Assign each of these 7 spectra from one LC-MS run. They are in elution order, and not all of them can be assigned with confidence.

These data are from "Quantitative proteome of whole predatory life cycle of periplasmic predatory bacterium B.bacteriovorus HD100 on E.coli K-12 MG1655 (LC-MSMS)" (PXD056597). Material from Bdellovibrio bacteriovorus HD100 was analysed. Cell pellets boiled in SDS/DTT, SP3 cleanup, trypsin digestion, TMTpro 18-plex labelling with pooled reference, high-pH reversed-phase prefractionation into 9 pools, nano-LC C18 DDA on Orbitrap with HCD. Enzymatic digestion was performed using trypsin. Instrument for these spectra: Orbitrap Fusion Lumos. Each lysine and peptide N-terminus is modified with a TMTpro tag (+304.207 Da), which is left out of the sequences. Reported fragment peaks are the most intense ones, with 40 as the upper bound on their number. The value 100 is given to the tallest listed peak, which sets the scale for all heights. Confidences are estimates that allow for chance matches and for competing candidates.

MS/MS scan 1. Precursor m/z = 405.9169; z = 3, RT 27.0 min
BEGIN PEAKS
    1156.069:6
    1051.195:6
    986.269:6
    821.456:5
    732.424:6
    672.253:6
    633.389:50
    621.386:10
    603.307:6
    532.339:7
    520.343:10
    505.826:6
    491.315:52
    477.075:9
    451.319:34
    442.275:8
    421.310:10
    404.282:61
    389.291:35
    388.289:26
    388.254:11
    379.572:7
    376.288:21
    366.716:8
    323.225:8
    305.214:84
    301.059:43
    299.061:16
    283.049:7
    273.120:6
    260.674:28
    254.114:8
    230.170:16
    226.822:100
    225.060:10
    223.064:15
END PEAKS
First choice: not identified

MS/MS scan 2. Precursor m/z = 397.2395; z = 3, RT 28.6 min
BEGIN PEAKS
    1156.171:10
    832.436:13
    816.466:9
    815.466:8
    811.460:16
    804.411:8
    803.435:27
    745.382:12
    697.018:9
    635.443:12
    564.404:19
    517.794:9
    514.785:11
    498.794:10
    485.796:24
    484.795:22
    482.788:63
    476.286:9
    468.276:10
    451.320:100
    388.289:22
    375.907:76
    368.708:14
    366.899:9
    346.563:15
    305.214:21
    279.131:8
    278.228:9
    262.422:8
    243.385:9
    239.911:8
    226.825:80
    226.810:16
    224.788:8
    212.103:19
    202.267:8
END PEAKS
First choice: no confident match

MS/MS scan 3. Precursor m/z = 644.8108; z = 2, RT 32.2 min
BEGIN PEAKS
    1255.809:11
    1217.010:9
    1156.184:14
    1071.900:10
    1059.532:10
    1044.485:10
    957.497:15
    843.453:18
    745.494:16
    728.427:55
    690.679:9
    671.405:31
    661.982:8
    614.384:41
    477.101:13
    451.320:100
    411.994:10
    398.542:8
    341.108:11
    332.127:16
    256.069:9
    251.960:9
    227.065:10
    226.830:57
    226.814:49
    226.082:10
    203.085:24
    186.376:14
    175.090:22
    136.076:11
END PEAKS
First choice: unknown

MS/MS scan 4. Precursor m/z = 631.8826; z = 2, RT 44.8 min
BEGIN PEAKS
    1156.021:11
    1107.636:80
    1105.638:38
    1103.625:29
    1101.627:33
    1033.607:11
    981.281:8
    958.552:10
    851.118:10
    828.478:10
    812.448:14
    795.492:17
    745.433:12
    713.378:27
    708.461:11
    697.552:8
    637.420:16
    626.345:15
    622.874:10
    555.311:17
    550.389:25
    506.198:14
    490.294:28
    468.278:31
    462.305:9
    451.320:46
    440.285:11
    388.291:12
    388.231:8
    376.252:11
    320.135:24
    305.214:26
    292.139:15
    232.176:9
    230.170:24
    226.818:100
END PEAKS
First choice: unassigned

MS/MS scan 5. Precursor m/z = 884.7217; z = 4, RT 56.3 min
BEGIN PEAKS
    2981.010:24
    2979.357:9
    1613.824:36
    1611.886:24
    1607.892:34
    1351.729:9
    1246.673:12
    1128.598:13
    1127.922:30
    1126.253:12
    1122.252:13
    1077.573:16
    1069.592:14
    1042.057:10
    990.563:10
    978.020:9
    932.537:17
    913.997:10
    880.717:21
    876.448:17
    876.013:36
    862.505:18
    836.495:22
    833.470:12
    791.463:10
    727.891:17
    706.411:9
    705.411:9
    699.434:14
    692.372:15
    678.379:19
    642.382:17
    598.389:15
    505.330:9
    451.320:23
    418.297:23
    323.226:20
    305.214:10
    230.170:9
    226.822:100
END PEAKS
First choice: not identified

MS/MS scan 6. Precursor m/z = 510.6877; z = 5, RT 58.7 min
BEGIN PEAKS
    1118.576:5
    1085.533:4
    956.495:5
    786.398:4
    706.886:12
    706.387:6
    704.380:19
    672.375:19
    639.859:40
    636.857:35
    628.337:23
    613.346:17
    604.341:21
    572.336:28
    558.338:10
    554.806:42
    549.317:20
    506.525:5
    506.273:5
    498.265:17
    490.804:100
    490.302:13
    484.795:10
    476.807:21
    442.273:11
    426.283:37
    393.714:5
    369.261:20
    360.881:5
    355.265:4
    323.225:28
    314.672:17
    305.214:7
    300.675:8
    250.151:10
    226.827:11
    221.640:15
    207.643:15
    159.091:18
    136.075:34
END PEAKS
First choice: none found

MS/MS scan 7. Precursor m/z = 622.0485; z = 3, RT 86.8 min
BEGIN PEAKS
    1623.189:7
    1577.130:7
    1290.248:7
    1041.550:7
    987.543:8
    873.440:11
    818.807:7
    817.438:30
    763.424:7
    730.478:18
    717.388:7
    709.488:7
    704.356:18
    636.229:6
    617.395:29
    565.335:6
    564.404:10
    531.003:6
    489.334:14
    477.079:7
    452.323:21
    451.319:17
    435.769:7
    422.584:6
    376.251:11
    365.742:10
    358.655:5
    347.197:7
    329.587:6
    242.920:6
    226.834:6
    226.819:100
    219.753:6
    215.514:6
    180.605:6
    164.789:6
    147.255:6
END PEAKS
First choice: no peptide assigned